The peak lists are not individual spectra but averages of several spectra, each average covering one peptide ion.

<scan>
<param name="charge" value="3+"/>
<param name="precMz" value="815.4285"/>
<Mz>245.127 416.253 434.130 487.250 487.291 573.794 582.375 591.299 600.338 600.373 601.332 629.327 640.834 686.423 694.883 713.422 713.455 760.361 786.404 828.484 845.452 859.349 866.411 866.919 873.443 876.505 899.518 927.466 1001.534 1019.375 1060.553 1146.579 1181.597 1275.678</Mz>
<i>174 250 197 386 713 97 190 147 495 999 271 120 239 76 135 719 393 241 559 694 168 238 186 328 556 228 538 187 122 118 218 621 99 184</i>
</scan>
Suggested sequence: MLLELLC(cam)PQTVSC(cam)ADILAVAAR - 99%
Chemical formula: C105H182N28O32S3 | Calculated monoisotopic mass: 2443.2637 Da | Residues whose order the peaks leave open: M1-L2, L3-E4, P8-V11, S12-C13, V19-R22
Assigned peaks: y6 = 600.373, b6 = 713.422, y5 = 487.291, y8 = 828.484, y11 = 1146.579, y15++ = 786.404, b7 = 873.443, y9 = 899.518, b5 = 600.338, y7 = 713.455, b4 = 487.250, y16++ isotope = 866.919, b5 isotope = 601.332, y4 = 416.253, internal-SC(cam)AD = 434.130, y16++ = 866.411, b2 = 245.127, a7 = 845.452, b10-H2O = 1181.597, y11++ = 573.794

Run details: The biological source of the sample is Zea mays. These are CID spectra.